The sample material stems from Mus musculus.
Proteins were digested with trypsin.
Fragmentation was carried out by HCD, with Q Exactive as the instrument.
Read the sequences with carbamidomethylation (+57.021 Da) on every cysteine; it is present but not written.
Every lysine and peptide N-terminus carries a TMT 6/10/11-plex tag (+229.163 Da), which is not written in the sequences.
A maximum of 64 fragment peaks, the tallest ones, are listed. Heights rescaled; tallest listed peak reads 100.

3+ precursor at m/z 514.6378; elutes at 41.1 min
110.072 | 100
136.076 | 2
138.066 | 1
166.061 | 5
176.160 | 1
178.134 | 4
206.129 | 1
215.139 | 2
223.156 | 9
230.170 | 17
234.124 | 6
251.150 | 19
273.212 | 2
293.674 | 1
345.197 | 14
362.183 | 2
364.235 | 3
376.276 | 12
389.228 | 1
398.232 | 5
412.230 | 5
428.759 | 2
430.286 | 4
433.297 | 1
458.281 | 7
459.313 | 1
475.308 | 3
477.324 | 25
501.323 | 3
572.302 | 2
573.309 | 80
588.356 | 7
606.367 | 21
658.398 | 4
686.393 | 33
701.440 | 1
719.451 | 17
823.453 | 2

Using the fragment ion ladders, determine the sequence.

The precursor's neutral mass is 1540.892 Da, given m/z 514.6378 and charge 3+.

The y ladder begins at 19.018 (water plus a proton) and is read from the C-terminus:
y1 376.276: +357.258 = K(+229.16)
y2 477.324: +101.048 = T
y3 606.367: +129.043 = E
y4 719.451: +113.084 = L/I
Gap between the last y ion and the whole peptide (MH+): 822.45 = an open gap

b ions in order from the N-terminus, measured from a proton (1.007):
b1 345.197: +344.190 = D with the terminal +229.16
b2 458.281: +113.084 = L/I
b3 573.309: +115.028 = D
b4 686.393: +113.084 = L/I
b5 823.453: +137.060 = H

Record: peptide DIDLHLETK, matched; mass 1540.887 Da, calculated. Caveat: nothing in these steps tells L from I.

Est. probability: 0.99
Fragment matches:
110.072  immonium H
223.156  int. LH-CO
230.170  intact tag
251.150  int. LH
345.197  b1
364.235  int. LHL
376.276  y1
412.230  b5++
428.759  y5++
430.286  a2
458.281  b2
459.313  y2-H2O
477.324  y2
573.309  b3
588.356  y3-H2O
606.367  y3
658.398  a4
686.393  b4
701.440  y4-H2O
719.451  y4
823.453  b5